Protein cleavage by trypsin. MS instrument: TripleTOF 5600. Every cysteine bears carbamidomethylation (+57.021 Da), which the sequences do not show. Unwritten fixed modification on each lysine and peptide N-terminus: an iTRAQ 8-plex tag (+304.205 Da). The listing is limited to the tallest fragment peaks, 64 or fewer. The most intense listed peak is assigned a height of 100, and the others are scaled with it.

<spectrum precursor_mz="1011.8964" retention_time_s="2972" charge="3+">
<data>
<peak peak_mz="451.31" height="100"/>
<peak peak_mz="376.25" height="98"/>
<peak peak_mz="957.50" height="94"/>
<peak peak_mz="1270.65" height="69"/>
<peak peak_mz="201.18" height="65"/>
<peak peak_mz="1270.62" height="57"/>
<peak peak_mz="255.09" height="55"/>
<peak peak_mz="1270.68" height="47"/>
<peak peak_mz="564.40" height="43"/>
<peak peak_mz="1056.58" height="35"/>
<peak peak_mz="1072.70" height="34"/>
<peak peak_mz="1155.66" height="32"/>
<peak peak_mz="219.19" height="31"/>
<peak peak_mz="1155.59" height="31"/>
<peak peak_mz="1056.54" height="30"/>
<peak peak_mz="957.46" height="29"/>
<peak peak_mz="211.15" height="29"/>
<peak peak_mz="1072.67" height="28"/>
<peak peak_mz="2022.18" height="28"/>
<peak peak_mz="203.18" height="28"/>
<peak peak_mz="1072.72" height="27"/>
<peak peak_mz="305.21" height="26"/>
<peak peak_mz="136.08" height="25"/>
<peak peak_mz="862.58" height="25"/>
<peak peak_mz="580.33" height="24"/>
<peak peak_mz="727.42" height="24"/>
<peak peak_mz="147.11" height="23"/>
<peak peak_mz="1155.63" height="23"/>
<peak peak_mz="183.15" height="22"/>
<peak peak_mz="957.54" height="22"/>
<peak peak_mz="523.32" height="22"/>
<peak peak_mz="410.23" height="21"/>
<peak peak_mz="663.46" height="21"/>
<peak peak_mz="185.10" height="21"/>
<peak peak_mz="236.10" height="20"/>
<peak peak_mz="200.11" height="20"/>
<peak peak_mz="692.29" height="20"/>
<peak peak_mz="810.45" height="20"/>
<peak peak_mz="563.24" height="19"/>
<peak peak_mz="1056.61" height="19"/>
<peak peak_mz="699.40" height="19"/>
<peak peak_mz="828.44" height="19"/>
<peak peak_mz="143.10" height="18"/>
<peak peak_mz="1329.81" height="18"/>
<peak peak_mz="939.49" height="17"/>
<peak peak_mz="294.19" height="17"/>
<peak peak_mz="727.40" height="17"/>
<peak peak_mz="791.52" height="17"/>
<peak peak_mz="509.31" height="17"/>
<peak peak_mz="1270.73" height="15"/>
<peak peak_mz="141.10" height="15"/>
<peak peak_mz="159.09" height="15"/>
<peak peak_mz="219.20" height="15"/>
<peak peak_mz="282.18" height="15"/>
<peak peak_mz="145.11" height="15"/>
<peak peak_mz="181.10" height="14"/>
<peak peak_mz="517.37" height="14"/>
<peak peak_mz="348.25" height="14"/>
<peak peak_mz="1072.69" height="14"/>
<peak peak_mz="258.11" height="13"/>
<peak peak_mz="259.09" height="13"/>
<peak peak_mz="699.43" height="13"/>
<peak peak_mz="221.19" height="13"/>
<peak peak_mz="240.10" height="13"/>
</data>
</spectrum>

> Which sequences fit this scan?
AFGFTEVVDPSSYQEPIAQVIK (confidence 99%)

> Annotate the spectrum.
451.31 → y1
564.40 → y2
791.52 → y4
1072.70 → y7
1329.81 → y9
376.25 → b1
523.32 → b2
727.42 → b4
957.50 → b6
1056.58 → b7
1155.63 → b8
1270.65 → b9
810.45 → b5-H2O
939.49 → b6-H2O
348.25 → a1
509.31 → internal-PIAQV
692.29 → internal-PSSYQE
136.08 → Imm-Y
305.21 → intact tag

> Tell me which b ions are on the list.
b1, b2, b4, b6, b7, b8 and b9.

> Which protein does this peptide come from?
alcohol dehydrogenase (Ahy_A05g023670, A0A445D485), residues 268 to 289.